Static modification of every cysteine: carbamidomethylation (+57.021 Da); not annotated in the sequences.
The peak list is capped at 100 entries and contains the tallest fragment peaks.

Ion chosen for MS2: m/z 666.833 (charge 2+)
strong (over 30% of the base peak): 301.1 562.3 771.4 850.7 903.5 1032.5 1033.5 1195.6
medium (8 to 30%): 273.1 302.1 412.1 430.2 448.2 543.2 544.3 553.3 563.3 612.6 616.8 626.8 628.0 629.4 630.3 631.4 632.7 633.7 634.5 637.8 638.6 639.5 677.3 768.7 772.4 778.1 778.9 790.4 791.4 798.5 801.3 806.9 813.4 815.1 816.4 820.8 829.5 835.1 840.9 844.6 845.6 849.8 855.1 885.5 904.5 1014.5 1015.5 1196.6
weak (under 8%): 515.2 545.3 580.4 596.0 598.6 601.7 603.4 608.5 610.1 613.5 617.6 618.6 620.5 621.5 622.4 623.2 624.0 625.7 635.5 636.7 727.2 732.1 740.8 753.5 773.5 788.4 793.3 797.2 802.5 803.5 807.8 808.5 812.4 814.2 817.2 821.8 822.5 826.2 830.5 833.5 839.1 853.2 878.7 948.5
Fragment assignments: 448.2 = y4, 562.3 = y5 +N, 677.3 = y6 +D, 790.4 = y7 +I, 903.5 = y8 +I, 1032.5 = y9 +E, 1195.6 = y10 +Y, 430.2 = b3 +HYE, 543.2 = b4 +I, 771.4 = b6 +ID, 412.1 = b3-H2O, 1014.5 = b8-H2O, 273.1 = a2, 515.2 = a4, 301.1 = b2 or y3, 885.5 = b7 or y8-H2O, 544.3 = b4 isotope, 563.3 = y5 isotope, 791.4 = y7 isotope, 904.5 = y8 isotope, 1033.5 = y9 isotope, 1196.6 = y10 isotope
Possible peptides:
* HYEIIDNFPGK: 99%
Modifications: none; Molecular formula: C62H89N15O18; Explained intensity: 43%; Bonds covered: 7 of 10; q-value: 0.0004; Protein's organism: Mesomycoplasma hyopneumoniae; Residues whose order the peaks leave open: F8-K11

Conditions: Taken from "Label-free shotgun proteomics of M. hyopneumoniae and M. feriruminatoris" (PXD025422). Species listed for the study: Mesomycoplasma hyopneumoniae 232 and Mycoplasma feriruminatoris. Sample details: strain: 232; material: cells; medium: Hayflick medium without glucose with 0.5% sodium pyruvate; time: 48 h growth. Protease for the digest: trypsin. The instrument in this experiment was LTQ Orbitrap Velos; ions were fragmented by CID. Expect fragment mass errors of up to 0.5 m/z.